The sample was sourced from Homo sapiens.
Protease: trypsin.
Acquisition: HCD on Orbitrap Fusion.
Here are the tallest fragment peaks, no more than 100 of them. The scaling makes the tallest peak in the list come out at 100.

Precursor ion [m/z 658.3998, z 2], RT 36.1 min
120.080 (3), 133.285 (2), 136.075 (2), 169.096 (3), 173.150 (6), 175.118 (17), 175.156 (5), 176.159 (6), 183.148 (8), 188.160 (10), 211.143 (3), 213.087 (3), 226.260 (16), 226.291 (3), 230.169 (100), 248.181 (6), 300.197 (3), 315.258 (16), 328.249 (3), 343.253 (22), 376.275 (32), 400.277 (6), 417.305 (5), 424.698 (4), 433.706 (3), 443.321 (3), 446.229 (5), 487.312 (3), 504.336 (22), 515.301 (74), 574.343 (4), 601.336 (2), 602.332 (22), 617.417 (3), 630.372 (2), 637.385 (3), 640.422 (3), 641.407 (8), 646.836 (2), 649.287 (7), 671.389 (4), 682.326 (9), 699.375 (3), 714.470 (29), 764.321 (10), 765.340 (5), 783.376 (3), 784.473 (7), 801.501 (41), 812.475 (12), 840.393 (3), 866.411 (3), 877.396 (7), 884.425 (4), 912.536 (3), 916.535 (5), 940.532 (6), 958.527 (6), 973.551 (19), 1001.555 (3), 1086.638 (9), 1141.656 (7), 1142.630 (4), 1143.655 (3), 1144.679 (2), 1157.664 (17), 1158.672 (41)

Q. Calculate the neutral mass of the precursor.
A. Taking the proton mass 1.00728 off the m/z and then multiplying by 2 gives 1314.785 Da.

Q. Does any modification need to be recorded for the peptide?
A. Modified: yes (a TMT 6/10/11-plex tag on the N-terminus and a TMT 6/10/11-plex tag on K8).

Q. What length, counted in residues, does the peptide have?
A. A total of 8 residues.

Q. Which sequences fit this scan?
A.
- [+229.1629]-LGDSPIQK[+229.1629] [high]

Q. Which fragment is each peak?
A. 183.148 = PI-28 internal; 211.143 = PI internal; 230.169 = whole tag; 315.258 = a1; 343.253 = b1; 376.275 = y1; 400.277 = b2; 487.312 = a3; 504.336 = y2; 515.301 = b3; 574.343 = a4; 602.332 = b4; 617.417 = y3; 671.389 = a5; 699.375 = b5; 714.470 = y4; 784.473 = y5-17; 801.501 = y5; 812.475 = b6; 912.536 = a7; 916.535 = y6; 940.532 = b7; 973.551 = y7